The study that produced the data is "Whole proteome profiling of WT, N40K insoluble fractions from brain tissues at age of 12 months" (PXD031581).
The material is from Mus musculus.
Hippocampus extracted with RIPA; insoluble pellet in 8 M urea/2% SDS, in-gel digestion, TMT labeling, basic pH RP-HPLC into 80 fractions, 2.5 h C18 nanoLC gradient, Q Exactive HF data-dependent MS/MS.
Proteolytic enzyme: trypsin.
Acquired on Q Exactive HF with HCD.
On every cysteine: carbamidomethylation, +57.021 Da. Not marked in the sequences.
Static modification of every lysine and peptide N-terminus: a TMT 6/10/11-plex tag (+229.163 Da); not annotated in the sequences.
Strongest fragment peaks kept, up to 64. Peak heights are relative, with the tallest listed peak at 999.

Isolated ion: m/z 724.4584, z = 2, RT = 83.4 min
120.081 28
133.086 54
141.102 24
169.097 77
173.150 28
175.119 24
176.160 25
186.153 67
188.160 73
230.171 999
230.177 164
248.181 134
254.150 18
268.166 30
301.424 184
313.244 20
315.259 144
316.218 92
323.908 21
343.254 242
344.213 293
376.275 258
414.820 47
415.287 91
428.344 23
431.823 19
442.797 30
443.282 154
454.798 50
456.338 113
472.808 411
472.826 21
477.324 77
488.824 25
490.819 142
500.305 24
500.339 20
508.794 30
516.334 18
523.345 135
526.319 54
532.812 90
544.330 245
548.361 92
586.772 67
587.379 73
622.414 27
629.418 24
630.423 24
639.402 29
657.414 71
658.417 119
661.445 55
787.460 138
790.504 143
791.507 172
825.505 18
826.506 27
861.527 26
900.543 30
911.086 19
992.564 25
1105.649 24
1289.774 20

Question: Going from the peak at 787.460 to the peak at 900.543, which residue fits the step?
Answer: Difference 113.083, in line with leucine or isoleucine (L/I) (residue mass 113.084).

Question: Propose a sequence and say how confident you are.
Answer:
1) IIMAELATK (good)

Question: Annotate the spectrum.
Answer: 230.171 whole tag; 315.259 a_1; 343.254 b_1; 376.275 y_1; 428.344 a_2; 456.338 b_2; 477.324 y_2; 548.361 y_3; 587.379 b_3; 630.423 a_4; 658.417 b_4; 661.445 y_4; 787.460 b_5; 861.527 y_6; 900.543 b_6; 992.564 y_7; 1105.649 y_8